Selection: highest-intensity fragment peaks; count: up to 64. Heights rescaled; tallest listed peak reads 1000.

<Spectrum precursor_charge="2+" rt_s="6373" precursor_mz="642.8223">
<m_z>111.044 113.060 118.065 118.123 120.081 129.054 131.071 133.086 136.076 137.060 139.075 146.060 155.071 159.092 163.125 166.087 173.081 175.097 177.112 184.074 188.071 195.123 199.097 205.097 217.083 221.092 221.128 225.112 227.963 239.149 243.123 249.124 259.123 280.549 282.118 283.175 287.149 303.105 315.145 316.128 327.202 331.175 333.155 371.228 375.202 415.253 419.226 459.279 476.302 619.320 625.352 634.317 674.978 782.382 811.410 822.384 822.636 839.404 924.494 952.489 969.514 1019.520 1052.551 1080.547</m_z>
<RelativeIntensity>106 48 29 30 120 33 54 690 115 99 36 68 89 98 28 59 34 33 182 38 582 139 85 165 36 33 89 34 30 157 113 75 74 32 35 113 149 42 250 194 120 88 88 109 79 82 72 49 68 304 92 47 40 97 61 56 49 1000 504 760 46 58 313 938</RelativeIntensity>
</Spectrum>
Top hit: RFLSDYGLQW - very strong
Calculated monoisotopic mass: 1283.6299 Da; Error: +0.1 ppm; Share of listed intensity explained: 55%; Bond coverage: 5 of 9; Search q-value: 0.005; From protein: UBX domain-containing protein 11 (UBXN11, Q5T124); Protein positions: 145-154; Precursor neutral mass: 1283.630 Da; Order taken from the database: R1-D5
Fragment assignments: 839.40 (b7), 1080.55 (b9), 952.49 (b8), 924.49 (a8), 1052.55 (a9), 619.32 (b5), 315.15 (y2-H2O), 316.13 (y2-NH3), 205.10 (y1), 287.15 (b2-NH3), 120.08 (immonium F), 136.08 (immonium Y), 159.09 (immonium W), 782.38 (b6), 333.16 (y2), 811.41 (a7), 822.38 (b7-NH3), 221.09 (internal YG)

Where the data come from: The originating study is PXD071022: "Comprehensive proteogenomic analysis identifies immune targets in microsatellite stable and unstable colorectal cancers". The origin of the sample is Homo sapiens. Sample conditions: material: primary tumor tissue (sigmoid colon); clinical group: colon adenocarcinoma; extract: HLA class I peptides (W6/32 immunoprecipitation). Proteolytic digestion was not part of the sample preparation. Recorded on Orbitrap Ascend.